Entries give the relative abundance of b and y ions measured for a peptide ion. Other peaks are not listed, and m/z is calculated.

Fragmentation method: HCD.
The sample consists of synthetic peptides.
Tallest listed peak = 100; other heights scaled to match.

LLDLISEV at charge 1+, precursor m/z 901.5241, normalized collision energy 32
227.175 16 b2+
334.161 3 y3+
342.202 100 b3+
455.286 36 b4+
568.370 4 b5+
655.403 2 b6+

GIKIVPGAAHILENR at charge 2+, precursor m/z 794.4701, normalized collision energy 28
175.119 2 y1+
289.162 3 y2+
299.208 7 b3+
412.292 25 b4+
418.204 1 y3+
511.360 31 b5+
531.289 2 y4+
539.294 5 y10++
588.828 2 y11++
645.370 2 y12++
709.417 8 y13++
736.472 1 b8+
781.432 2 y6+
852.469 2 y7+
944.568 1 b10+
980.527 3 y9+
1077.580 100 y10+
1176.648 21 y11+
1289.732 10 y12+

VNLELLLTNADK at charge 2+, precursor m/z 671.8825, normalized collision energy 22
147.113 5 y1+
214.119 90 b2+
262.140 8 y2+
327.203 40 b3+
333.177 7 y3+
447.220 29 y4+
456.245 42 b4+
548.267 71 y5+
565.327 20 y10++
569.329 35 b5+
622.348 9 y11++
661.352 99 y6+
682.413 43 b6+
774.436 100 y7+
795.497 21 b7+
887.520 100 y8+
896.545 8 b8+
1010.588 2 b9+
1016.562 86 y9+
1081.625 6 b10+
1129.646 91 y10+
1196.652 3 b11+
1243.689 13 y11+

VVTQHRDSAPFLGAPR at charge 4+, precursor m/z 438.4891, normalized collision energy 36
136.589 2 y2++
175.119 13 y1+
199.144 11 b2+
272.172 17 y2+
300.192 1 b3+
343.209 6 y3+
400.230 100 y4+
418.722 4 b7++
462.238 17 b8++
497.757 25 b9++
513.314 23 y5+
546.283 5 b10++
660.383 4 y6+
836.437 2 b7+
923.469 2 b8+
994.506 16 b9+

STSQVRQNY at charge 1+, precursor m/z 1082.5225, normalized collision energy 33
189.087 17 b2+
404.178 50 b4+
424.183 14 y3+
503.246 49 b5+
580.284 26 y4+
659.347 100 b6+
679.352 17 y5+
787.406 26 b7+
894.443 12 y7+
901.449 48 b8+

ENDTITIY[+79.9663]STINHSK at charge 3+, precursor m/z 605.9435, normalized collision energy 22
244.093 2 b2+
393.709 1 y7++
485.247 2 y4+
515.224 13 y8++
571.766 14 y9++
598.331 1 y5+
622.290 100 y10++
678.832 38 y11++
699.378 1 y6+
729.355 17 y12++
786.410 3 y7+
786.869 18 y13++
787.383 13 b7+
843.890 2 y14++
1029.440 5 y8+

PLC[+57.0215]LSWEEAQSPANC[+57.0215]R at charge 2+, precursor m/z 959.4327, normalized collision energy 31
175.119 21 y1+
211.144 30 b2+
335.150 6 y2+
371.175 100 b3+
449.193 9 y3+
484.259 20 b4+
520.230 3 y4+
571.291 18 b5+
617.282 61 y5+
704.314 52 y6+
757.370 5 b6+
832.373 28 y7+
886.413 11 b7+
903.410 52 y8+
1015.455 10 b8+
1032.453 59 y9+
1086.492 6 b9+
1161.495 67 y10+
1214.551 4 b10+
1347.575 67 y11+
1434.607 86 y12+
1547.691 34 y13+
1707.721 21 y14+

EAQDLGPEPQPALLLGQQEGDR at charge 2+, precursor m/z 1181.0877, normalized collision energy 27
175.119 9 y1+
290.146 1 y2+
329.146 5 b3+
347.167 14 y3+
444.173 19 b4+
476.210 12 y4+
557.257 25 b5+
604.269 18 y5+
614.278 24 b6+
648.849 4 y12++
711.331 3 b7+
732.327 10 y6+
761.405 37 y14++
789.349 70 y7+
825.926 2 y15++
840.373 29 b8+
874.452 40 y16++
902.433 47 y8+
902.963 72 y17++
937.426 2 b9+
959.505 28 y18++
1015.517 38 y9+
1017.019 9 y19++
1065.485 26 b10+
1081.048 6 y20++
1128.601 19 y10+
1199.638 4 y11+
1233.575 5 b12+
1296.691 100 y12+
1346.659 8 b13+
1424.749 5 y13+
1459.743 8 b14+
1521.802 95 y14+
1572.827 9 b15+
1629.848 2 b16+
1650.845 4 y15+
1747.897 33 y16+
1757.907 2 b17+
1804.919 42 y17+
1918.003 3 y18+

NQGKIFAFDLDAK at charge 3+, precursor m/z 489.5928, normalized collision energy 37
147.113 34 y1+
218.150 100 y2+
333.177 52 y3+
354.682 2 y6++
428.225 17 b4+
446.261 51 y4+
541.309 4 b5+
561.288 68 y5+
688.378 2 b6+
708.356 49 y6+
759.415 1 b7+
779.393 27 y7+
926.462 7 y8+
1039.546 2 y9+

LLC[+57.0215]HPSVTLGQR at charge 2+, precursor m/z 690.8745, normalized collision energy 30
175.119 4 y1+
227.175 5 b2+
360.199 2 y3+
387.206 12 b3+
429.246 2 y8++
473.283 3 y4+
497.775 14 y9++
524.265 15 b4+
574.331 5 y5+
577.790 28 y10++
760.431 7 y7+
857.484 100 y8+
994.543 14 y9+
1154.573 7 y10+

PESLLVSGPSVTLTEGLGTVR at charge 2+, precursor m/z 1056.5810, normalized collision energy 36
175.119 13 y1+
227.103 50 b2+
274.187 4 y2+
314.135 78 b3+
427.219 47 b4+
432.257 6 y4+
540.303 27 b5+
545.341 2 y5+
602.362 28 y6+
639.371 6 b6+
731.405 6 y7+
783.425 1 b8+
832.452 10 y8+
945.536 7 y9+
1046.584 20 y10+
1145.652 6 y11+
1232.684 6 y12+
1329.737 44 y13+
1386.759 55 y14+
1473.791 100 y15+
1572.859 44 y16+
1685.943 15 y17+
1799.027 2 y18+

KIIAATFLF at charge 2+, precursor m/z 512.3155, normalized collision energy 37
166.086 100 y1+
242.186 6 b2+
279.170 31 y2+
355.270 10 b3+
426.307 8 b4+
497.345 14 b5+
598.392 33 b6+
745.461 44 b7+
858.545 5 b8+